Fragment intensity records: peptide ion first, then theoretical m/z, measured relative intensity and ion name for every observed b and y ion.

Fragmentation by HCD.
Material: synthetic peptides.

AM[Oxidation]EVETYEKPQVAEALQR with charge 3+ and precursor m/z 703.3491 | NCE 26
175.119 112 y1
219.080 306 b2
348.122 306 b3
447.191 162 b4
506.283 140 y9^2
570.330 107 y10^2
576.233 58 b5
616.341 31 y5
634.852 82 y11^2
687.378 90 y6
716.383 220 y12^2
766.907 405 y13^2
831.428 878 y14^2
880.963 406 y15^2
914.505 34 y8
945.484 999 y16^2
1011.558 350 y9
1139.653 39 y10

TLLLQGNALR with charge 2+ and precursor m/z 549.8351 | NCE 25
175.119 59 y1
215.139 999 b2
288.203 41 y2
328.223 769 b3
329.685 95 y6^2
359.240 36 y3
386.227 95 y7^2
441.307 181 b4
442.769 406 y8^2
473.283 56 y4
499.311 52 y9^2
530.305 713 y5
569.366 55 b5
626.387 8 b6
658.363 970 y6
740.430 4 b7
771.447 811 y7
811.467 10 b8
884.531 671 y8
924.551 5 b9
997.615 4 y9

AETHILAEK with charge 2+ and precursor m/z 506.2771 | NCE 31
147.113 999 y1
201.087 490 b2
276.155 160 y2
347.193 155 y3
355.713 273 y6^2
406.237 726 y7^2
439.194 264 b4
470.759 181 y8^2
552.278 214 b5
573.361 441 y5
665.362 248 b6
710.420 285 y6
736.399 167 b7
811.467 448 y7
865.441 189 b8

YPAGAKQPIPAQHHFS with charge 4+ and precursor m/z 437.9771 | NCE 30
106.050 130 y1
253.118 117 y2
261.123 108 b2
264.122 21 y4^2
332.160 31 b3
345.179 46 y9^3
358.690 23 b7^2
363.670 18 y6^2
389.182 38 b4
390.177 218 y3
407.216 81 b8^2
412.196 772 y7^2
460.219 100 b5
463.758 50 b9^2
468.738 27 y8^2
517.264 119 y9^2
527.236 151 y4
529.279 48 y15^3
581.294 15 y10^2
588.314 127 b6
655.295 67 y5
709.370 28 y13^2
716.373 24 b7
726.332 94 y6
744.889 24 y14^2
823.385 999 y7
936.469 15 y8
1033.521 30 y9

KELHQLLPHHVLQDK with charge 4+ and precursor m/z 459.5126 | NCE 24
147.113 267 y1
254.648 176 b4^2
262.140 74 y2
318.677 256 b5^2
325.179 41 y8^3
366.214 57 b9^3
370.208 999 y6^2
375.219 153 b6^2
390.198 41 y3
411.900 315 b10^3
431.761 176 b7^2
438.738 155 y7^2
443.254 178 y11^3
444.923 169 b11^3
480.287 47 b8^2
482.617 65 b12^3
487.264 737 y8^2
488.941 61 y12^3
503.282 377 y4
508.288 365 b4
525.304 93 b13^3
526.635 168 y13^3
543.806 292 y9^2
548.817 480 b9^2
563.646 442 b14^3
569.649 497 y14^3
600.348 362 y10^2
602.351 489 y5
617.346 94 b10^2
636.346 44 b5
664.378 127 y11^2
739.410 98 y6
862.515 72 b7
973.521 42 y8

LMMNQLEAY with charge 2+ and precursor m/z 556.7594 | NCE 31
182.081 999 y1
245.132 108 b2
253.118 440 y2
376.172 14 b3
382.161 11 y3
490.215 45 b4
495.245 9 y4
618.274 196 b5
731.358 62 b6
860.400 42 b7
931.438 17 b8

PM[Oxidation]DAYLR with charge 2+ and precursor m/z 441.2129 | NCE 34
175.119 378 y1
245.095 195 b2
288.203 106 y2
319.169 13 y5^2
360.122 111 b3
431.159 44 b4
451.266 163 y3
522.303 593 y4
594.223 41 b5
637.330 999 y5
784.366 399 y6

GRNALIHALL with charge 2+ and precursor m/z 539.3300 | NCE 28
132.102 26 y1
214.130 6 b2
245.186 37 y2
316.223 5 y3
381.722 616 b7^2
399.210 6 b4
417.241 999 b8^2
453.282 63 y4
473.783 343 b9^2
512.294 43 b5
566.366 9 y5
625.378 244 b6
762.437 75 b7
833.474 38 b8
864.530 6 y8

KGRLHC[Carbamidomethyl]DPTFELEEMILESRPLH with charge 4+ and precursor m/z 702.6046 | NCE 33
156.077 999 y1
186.124 10 b2
269.161 39 y2
296.688 34 b5^2
305.177 22 y5^2
342.225 10 b3
366.214 60 y3
369.698 7 y6^2
376.703 28 b6^2
426.240 65 y7^2
434.216 255 b7^2
447.884 7 b11^3
455.309 9 b4
482.743 10 b8^2
482.782 11 y8^2
522.315 28 y4
533.267 64 b9^2
548.303 20 y9^2
592.368 39 b5
606.801 50 b10^2
609.347 145 y5
612.824 12 y10^2
671.322 192 b11^2
677.345 14 y11^2
727.864 105 b12^2
733.887 25 y12^2
738.389 214 y6
792.385 136 b13^2
798.409 19 y13^2
851.473 250 y7
856.907 211 b14^2
867.425 102 b7
922.427 87 b15^2
964.557 71 y8
970.993 14 y16^2
978.969 16 b16^2
1095.598 27 y9
1224.641 17 y10

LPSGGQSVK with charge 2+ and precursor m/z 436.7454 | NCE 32
147.113 76 y1
211.144 81 b2
246.181 22 y2
298.176 9 b3
331.677 3 y7^2
333.213 49 y3
380.203 999 y8^2
461.272 12 y4
518.293 39 y5
540.278 6 b6
575.315 243 y6
627.310 9 b7
662.347 844 y7
759.400 283 y8

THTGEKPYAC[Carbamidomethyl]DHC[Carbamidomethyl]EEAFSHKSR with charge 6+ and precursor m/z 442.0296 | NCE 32
175.119 192 y1
239.114 999 b2
254.473 47 y6^3
262.151 318 y2
264.156 678 y4^2
278.152 26 y7^3
307.672 708 y5^2
340.162 141 b3
376.190 78 b7^2
381.206 729 y6^2
390.246 820 y3
397.183 63 b4
416.725 510 y7^2
457.722 225 b8^2
463.211 82 y11^3
466.535 56 b12^3
481.246 82 y8^2
493.241 87 b9^2
501.553 58 y12^3
519.878 115 b13^3
526.226 133 b5
527.305 391 y4
554.896 119 y13^3
562.893 124 b14^3
578.576 36 y14^3
605.907 54 b15^3
614.337 541 y5
625.783 60 y10^2
654.321 112 b6
699.299 76 b12^2
761.405 84 y6
832.442 33 y7

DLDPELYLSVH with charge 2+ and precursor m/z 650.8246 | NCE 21
156.077 31 y1
229.118 269 b2
255.145 12 y2
342.177 76 y3
344.145 417 b3
430.729 2 y7^2
441.198 13 b4
455.261 61 y4
479.256 999 y8^2
536.769 337 y9^2
570.241 27 b5
593.311 3 y10^2
618.325 129 y5
683.325 59 b6
731.409 56 y6
846.388 33 b7
860.451 30 y7
957.504 531 y8
959.472 25 b8
1046.504 4 b9
1072.531 197 y9